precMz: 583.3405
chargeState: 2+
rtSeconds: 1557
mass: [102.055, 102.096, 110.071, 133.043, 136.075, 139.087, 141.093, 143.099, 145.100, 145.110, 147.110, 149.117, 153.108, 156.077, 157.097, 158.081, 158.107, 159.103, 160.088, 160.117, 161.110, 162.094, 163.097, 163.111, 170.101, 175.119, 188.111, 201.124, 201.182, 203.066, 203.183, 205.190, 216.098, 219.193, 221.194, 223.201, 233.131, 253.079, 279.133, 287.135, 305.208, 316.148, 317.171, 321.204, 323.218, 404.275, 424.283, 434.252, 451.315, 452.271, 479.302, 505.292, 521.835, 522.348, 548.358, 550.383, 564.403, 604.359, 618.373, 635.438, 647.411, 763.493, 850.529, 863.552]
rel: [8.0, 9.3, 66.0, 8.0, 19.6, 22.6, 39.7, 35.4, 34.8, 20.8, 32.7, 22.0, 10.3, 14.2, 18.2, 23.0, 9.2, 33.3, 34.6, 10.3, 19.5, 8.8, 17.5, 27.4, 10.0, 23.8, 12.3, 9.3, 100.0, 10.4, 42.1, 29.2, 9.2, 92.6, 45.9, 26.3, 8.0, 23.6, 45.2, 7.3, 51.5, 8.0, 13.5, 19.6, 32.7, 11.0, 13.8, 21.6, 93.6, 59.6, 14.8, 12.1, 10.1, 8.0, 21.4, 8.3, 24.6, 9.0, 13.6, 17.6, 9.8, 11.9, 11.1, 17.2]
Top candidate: SDLSGAALK(itraq8) (confidence 85%)
Mods: an iTRAQ 8-plex tag on K9
Chemical formula: C43[13C]7H88N13[15N]O17
Share of listed intensity explained: 11%
Cleavages seen: 6 of 8
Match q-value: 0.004
From protein: alpha-glucosidase (C7M84_005000, A0A423TJ01)
Position in protein: 330-338
Neutral mass: 1164.666 Da
Explained peaks: 203.066: b2, 316.148: b3, 451.315: y1, 564.403: y2, 635.438: y3, 763.493: y5, 850.529: y6

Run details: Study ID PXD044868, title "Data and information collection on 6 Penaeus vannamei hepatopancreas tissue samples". The material is from Penaeus vannamei. Enzyme used for proteolysis: trypsin. The experiment used Q Exactive HF as its mass spectrometer.